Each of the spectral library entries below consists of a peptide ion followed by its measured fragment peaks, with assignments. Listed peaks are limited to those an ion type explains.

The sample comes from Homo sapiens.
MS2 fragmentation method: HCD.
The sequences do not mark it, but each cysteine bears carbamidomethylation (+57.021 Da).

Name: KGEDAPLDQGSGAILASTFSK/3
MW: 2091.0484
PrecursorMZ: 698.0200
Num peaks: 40
120.081 58 immonium F
129.102 205 y1-H2O+
130.086 53 y1-NH3+
141.065 28 internal-AS-H2O
147.112 42 y1+
159.076 62 internal-AS
169.096 55 b2-NH3+
187.070 184 internal-GE
199.180 39 internal-IL-CO
216.134 45 y2-H2O+
227.174 38 internal-IL
234.143 142 y2+
244.092 49 internal-DQ
273.118 30 internal-QGS
299.648 35 b6++
302.098 255 internal-GED
315.168 32 b3+
326.170 150 internal-PLD
381.212 74 y3+
454.226 49 internal-PLDQ
482.260 70 y4+
501.229 350 b5+
506.240 146 b10++
569.283 442 y5+
578.266 139 b12++
604.781 62 b13-H2O++
613.787 282 b13++
640.327 833 y6+
711.361 303 b7+
753.412 999 y7+
826.390 410 b8+
866.496 354 y8+
937.522 149 y9+
954.456 47 b9+
994.554 250 y10+
1011.480 49 b10+
1081.583 47 y11+
1138.599 170 y12+
1208.541 61 b13-H2O+
1226.566 350 b13+
Probability: 99%

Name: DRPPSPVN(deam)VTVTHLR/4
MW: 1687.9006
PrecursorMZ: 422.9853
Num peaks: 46
110.072 50 immonium H
169.134 378 internal-PV-CO
173.129 180 internal-VT-CO
175.120 174 y1+
187.108 575 internal-VN(deam)-CO
197.129 149 internal-PV
201.124 124 internal-VT
213.135 41 y3++
215.104 245 internal-VN(deam)
233.624 22 b4++
239.115 60 internal-TH
251.152 30 internal-HL
255.110 297 b2-NH3+
263.660 110 y4++
268.134 28 b5-H2O++
272.136 359 b2+
277.141 48 b5++
288.205 172 y2+
298.142 58 internal-N(deam)VT-H2O
312.157 262 internal-PVN(deam)
313.193 44 y5++
316.151 61 internal-N(deam)VT
316.663 101 b6-H2O++
325.668 137 b6++
352.201 31 internal-THL
354.715 54 y6-H2O++
363.719 143 y6++
369.190 752 b3+
379.554 174 y10+++
408.237 42 y3-NH3+
411.226 41 internal-PVN(deam)V
413.250 48 y7++
425.264 273 y3+
470.766 246 y8++
509.286 37 y4-NH3+
520.302 121 y9++
525.282 308 a5+
526.313 919 y4+
535.264 482 b5-H2O+
553.275 999 b5+
568.825 36 y10++
625.383 458 y5+
726.429 848 y6+
825.497 150 y7+
940.529 385 y8+
1039.593 105 y9+
Probability: 99%

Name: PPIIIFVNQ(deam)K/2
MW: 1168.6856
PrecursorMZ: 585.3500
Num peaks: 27
120.081 199 immonium F
129.102 183 y1-H2O+
130.087 99 y1-NH3+
147.114 280 y1+
183.150 209 internal-PI-CO
195.114 74 b2+
211.144 258 internal-PI
227.175 53 internal-II
244.093 34 internal-NQ(deam)
258.145 97 y2-H2O+
276.156 98 y2+
308.198 166 b3+
324.229 55 internal-PII
390.199 90 y3+
421.282 225 b4+
534.370 142 b5+
536.826 999 y9++
576.844 166 parent-NH3++
636.332 385 y5+
681.435 81 b6+
749.425 298 y6+
780.496 185 b7+
862.509 483 y7+
894.561 66 b8+
975.583 239 y8+
1023.601 83 b9+
1072.647 405 y9+
Probability: 98%

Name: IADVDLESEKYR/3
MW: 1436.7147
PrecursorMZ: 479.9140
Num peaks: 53
136.076 16 immonium Y
157.134 494 a2+
158.093 15 y1-NH3+
159.077 79 internal-AD-CO
175.120 166 y1+
185.129 266 b2+
187.072 150 internal-AD
187.108 602 internal-DV-CO
201.125 187 internal-DL-CO
215.103 316 internal-DV
215.139 60 internal-LE-CO
229.118 116 internal-DL
240.135 38 internal-EK-H2O
243.135 54 internal-LE
258.146 40 internal-EK
286.141 77 internal-ADV
300.158 69 b3+
328.187 19 internal-VDL
330.131 429 internal-DVD
330.170 14 internal-LES
338.184 154 y2+
341.681 58 y5++
358.161 46 internal-DLE
397.196 51 y6-H2O++
401.167 187 internal-ADVD
406.204 69 y6++
443.217 48 internal-DVDL
462.745 373 y7++
466.279 187 y3+
486.257 22 a5+
511.251 47 y8-H2O++
511.748 69 y8-NH3++
514.252 87 b5+
520.258 559 y8++
560.786 22 y9-H2O++
569.793 471 y9++
595.320 118 y4+
618.305 68 y10-H2O++
618.803 68 y10-H2O++ iso1
627.306 717 y10++
653.823 48 y11-H2O++
654.320 51 y11-H2O++ iso1
662.825 877 y11++
663.326 999 y11++ iso1
682.354 804 y5+
793.386 94 y6-H2O+
811.397 819 y6+
906.474 14 y7-H2O+
924.482 428 y7+
1021.499 74 y8-H2O+
1022.486 56 y8-NH3+
1039.509 714 y8+
1138.577 64 y9+
Probability: 99%